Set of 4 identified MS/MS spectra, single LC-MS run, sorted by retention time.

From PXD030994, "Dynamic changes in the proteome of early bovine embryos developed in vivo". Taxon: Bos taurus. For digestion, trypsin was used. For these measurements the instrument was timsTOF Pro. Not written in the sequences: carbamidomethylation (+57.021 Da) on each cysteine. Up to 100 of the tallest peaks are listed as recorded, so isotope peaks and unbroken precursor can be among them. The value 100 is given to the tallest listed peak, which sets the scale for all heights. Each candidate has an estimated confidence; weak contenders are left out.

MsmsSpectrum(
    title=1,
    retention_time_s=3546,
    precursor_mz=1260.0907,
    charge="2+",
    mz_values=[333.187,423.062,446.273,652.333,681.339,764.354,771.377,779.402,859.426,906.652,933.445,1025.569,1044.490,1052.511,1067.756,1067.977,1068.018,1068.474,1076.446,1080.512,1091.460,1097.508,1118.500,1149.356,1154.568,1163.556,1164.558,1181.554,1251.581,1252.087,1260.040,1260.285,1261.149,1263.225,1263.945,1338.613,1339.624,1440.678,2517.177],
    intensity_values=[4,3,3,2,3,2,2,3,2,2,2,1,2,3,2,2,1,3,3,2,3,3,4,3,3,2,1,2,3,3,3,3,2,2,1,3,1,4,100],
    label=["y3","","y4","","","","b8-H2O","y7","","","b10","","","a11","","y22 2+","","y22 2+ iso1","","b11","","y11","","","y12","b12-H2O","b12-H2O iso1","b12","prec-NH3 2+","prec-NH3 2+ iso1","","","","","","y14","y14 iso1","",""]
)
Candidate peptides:
#1 ATLVESSTSGFTPSGGSSSVSM[Oxidation]IASR 0.90
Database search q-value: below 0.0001
Protein match: Nuclear autoantigenic sperm protein (NASP, Q2T9P4)
Organism: Bos taurus

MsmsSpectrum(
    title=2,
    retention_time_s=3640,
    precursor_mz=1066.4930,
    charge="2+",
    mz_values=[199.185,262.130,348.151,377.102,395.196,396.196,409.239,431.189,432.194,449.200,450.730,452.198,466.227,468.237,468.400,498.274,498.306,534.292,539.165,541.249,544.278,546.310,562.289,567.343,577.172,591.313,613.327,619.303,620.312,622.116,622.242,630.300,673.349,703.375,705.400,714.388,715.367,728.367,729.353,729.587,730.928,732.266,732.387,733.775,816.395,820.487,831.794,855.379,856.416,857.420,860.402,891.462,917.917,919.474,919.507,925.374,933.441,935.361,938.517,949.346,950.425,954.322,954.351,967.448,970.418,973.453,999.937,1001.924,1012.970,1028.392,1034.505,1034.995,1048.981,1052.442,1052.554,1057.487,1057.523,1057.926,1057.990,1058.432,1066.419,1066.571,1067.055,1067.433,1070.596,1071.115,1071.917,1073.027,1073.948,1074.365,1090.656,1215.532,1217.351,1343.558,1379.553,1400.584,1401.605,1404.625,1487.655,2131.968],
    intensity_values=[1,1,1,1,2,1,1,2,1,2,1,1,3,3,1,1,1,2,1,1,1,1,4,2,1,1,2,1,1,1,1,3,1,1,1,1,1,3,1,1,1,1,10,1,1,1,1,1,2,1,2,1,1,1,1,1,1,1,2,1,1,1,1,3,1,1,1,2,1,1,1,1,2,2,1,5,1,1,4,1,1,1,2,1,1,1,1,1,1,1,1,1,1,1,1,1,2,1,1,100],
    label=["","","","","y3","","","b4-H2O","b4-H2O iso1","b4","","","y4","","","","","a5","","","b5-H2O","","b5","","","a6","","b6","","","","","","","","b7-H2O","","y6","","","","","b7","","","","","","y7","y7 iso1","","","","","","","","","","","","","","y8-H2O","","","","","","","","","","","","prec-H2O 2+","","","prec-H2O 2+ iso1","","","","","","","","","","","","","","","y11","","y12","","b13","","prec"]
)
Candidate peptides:
#1 TSIM[Oxidation]LGLGENDEQVYATM[Oxidation]K 0.90
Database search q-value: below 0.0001
Protein match: Lipoyl synthase, mitochondrial (LIAS, Q5BIP7)
Organism: Bos taurus

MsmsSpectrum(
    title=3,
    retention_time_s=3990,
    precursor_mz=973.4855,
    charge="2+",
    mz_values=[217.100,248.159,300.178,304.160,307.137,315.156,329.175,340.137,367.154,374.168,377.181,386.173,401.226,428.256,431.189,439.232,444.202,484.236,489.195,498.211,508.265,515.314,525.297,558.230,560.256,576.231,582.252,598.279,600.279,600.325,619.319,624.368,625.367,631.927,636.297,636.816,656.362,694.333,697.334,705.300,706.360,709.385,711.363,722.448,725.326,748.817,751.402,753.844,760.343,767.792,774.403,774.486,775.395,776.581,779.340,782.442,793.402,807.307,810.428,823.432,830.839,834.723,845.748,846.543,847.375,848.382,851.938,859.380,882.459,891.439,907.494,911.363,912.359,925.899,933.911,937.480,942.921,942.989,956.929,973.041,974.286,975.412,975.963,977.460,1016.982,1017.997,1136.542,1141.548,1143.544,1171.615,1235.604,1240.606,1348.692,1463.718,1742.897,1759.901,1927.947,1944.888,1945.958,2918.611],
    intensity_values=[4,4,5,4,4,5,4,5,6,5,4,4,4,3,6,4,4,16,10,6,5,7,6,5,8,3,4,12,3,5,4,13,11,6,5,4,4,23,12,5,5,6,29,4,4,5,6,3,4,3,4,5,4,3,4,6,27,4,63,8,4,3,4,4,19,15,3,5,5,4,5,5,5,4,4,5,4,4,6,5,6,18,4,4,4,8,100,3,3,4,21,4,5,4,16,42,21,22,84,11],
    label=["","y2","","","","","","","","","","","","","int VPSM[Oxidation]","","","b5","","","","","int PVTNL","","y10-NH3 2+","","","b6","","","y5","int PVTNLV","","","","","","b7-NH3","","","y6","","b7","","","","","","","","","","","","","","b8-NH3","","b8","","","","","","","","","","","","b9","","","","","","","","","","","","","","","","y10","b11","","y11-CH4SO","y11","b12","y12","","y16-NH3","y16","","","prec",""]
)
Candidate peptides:
#1 GEPVTNLVPSM[Oxidation]VSLEETK 0.99
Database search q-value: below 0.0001
Protein match: Proteasome activator complex subunit 4 (PSME4, F1MKX4)
Organism: Bos taurus

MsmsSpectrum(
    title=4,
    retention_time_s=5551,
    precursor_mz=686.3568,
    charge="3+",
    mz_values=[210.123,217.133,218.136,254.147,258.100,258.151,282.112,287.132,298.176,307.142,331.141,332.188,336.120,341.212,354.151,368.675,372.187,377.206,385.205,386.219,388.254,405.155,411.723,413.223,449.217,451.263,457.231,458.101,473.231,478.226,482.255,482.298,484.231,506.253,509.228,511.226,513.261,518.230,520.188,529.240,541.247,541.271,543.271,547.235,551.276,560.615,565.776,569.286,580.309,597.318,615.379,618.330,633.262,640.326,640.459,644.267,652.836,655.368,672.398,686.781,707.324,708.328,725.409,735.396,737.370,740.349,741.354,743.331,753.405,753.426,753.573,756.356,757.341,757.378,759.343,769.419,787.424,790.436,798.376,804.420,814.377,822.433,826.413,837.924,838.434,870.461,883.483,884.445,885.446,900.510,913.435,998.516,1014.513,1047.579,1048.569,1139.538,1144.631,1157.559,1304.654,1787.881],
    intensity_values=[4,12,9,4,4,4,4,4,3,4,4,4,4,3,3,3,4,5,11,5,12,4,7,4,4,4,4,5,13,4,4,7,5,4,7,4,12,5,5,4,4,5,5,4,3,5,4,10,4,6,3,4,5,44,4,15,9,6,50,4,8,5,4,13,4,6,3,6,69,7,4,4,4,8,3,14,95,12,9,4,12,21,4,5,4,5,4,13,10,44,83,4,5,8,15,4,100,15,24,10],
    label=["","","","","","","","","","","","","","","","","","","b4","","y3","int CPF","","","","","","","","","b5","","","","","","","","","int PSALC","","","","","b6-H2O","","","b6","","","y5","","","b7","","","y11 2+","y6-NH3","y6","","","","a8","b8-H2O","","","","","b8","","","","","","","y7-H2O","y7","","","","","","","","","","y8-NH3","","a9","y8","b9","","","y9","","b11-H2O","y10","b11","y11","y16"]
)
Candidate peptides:
#1 LGVDPSALCPFLDGNILQK 0.99
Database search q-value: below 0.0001